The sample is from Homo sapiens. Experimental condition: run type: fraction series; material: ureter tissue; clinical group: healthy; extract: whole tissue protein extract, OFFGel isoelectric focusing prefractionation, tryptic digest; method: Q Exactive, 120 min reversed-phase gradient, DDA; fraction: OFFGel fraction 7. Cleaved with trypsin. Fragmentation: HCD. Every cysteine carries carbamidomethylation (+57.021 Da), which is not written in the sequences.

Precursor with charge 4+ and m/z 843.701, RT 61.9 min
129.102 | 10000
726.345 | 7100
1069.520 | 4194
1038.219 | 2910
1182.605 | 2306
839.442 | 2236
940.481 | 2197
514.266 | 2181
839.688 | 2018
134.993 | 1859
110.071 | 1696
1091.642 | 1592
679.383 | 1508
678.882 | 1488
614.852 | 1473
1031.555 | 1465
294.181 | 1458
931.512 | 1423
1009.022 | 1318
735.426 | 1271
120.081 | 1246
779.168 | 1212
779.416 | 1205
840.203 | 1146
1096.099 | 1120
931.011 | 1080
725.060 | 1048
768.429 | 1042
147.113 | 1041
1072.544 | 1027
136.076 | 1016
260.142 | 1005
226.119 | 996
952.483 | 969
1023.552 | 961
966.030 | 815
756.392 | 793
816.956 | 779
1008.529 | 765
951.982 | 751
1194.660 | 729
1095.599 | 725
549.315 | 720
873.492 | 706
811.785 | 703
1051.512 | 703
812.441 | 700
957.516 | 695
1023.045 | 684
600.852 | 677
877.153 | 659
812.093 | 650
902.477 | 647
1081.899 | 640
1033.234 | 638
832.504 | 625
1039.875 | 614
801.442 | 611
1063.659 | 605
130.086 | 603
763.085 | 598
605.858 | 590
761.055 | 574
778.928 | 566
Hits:
* KMPPRVPTAIHQLYLDSNKIETIPN(+0.98)GYFK	99%
Formula: C155H243N39O43S | Monoisotopic mass: 3370.7748 Da | Matched intensity: 73% | Protein match: Prolargin (PRELP, P51888) | Position in protein: 235-263 | Taxon: Homo sapiens | Precursor neutral mass: 3370.775 Da | Stretches of unproven order: P3-I10, S17-N18, T22-I23, P24-N25, G26-Y27
Peaks accounted for:
ion	m/z
y1	147.113
y2	294.181
y4	514.266
y6	726.345
y8	940.481
y9	1069.520
y10	1182.605
y13^2	756.392
y16^2	951.982
y17^2	1008.529
y18^2	1072.544
y19^3	761.055
y27^3	1038.219
y28^3	1081.899
b2	260.142
b10	1091.642
b11^2	614.852
b12^2	678.882
b13^2	735.426
b14^2	816.956
b15^2	873.492
b16^2	931.011
b18^2	1031.555
b19^2	1095.599
b20^3	768.429
y1-18	129.102
y1-17	130.086
y9-18	1051.512
b18-17^2	1023.045
immonium H	110.071
immonium F	120.081
immonium Y	136.076
b12^2 M+1	679.383
b16^2 M+1	931.512
y16^2 M+1	952.483
y17^2 M+1	1009.022
b18-17^2 M+1	1023.552
b19^2 M+1	1096.099